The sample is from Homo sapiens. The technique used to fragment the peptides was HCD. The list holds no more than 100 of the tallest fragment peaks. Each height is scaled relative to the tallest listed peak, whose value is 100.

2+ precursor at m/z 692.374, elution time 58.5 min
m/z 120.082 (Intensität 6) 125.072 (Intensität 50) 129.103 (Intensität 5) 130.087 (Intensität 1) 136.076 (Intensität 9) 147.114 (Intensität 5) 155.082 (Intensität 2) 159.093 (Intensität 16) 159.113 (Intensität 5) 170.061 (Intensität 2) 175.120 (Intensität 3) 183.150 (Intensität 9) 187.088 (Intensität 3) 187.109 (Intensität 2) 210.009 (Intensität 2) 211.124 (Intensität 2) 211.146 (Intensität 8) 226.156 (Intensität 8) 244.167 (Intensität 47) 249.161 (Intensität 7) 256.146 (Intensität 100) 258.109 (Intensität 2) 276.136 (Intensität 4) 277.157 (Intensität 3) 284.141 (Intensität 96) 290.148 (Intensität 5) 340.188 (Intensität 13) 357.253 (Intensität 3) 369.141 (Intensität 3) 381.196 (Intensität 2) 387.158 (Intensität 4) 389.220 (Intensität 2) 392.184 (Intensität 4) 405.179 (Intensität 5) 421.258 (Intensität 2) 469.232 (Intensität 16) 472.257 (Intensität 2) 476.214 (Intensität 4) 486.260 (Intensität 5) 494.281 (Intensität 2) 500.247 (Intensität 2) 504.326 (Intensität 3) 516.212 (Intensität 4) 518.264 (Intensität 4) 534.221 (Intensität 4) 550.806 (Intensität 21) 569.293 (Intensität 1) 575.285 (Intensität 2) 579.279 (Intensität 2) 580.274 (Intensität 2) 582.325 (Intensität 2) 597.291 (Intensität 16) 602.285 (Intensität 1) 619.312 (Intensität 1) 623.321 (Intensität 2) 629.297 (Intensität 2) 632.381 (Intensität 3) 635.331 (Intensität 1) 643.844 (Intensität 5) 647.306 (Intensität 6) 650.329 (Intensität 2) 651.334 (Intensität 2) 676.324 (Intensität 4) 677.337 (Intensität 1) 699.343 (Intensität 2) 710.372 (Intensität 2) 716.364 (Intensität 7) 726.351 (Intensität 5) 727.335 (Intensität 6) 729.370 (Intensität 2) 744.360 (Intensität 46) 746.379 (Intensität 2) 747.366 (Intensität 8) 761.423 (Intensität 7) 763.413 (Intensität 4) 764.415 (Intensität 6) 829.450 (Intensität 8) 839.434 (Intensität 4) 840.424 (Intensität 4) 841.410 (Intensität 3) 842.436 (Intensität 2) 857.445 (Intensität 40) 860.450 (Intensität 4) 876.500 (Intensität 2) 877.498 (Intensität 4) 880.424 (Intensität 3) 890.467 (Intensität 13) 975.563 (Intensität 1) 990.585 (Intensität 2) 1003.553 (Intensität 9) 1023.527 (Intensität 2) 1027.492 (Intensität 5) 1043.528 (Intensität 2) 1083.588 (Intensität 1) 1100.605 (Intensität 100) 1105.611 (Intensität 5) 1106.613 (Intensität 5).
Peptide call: PWPLEEQFIPK
Reliability: 99%
Runners-up: nothing close
Formula: C68H98N14O17 | Theoretical neutral mass: 1382.7234 Da | Matched intensity: 67% | Backbone bonds with an ion: 10 of 10 | From protein: WD repeat and SOCS box-containing protein 2 (WSB2, Q9NYS7) | Location: 54-64 | Organism: Homo sapiens
Peak annotations: {"1100.605": "y9+", "256.146": "a2+", "284.141": "b2+", "244.167": "y2+", "744.360": "int PLEEQF", "550.806": "y9++", "469.232": "int PLEE", "597.291": "int PLEEQ", "159.093": "immonium W", "340.188": "int PLE", "890.467": "y7+", "1003.553": "y8+", "183.150": "int PL-CO", "226.156": "y2-H2O+", "211.146": "int PL", "761.423": "y6+", "120.082": "immonium F", "129.103": "y1-H2O+", "643.844": "y10++", "405.179": "int EQF", "147.114": "y1+", "1027.492": "b8+", "534.221": "int EEQF", "276.136": "int QF", "518.264": "int EQFI", "357.253": "y3+", "880.424": "b7+", "504.326": "y4+", "632.381": "y5+", "381.196": "b3+", "494.281": "b4+", "389.220": "int QFI", "623.321": "b5+", "258.109": "int EQ", "1083.588": "y9-NH3+", "635.331": "y10-NH3++", "130.087": "y1-NH3+"}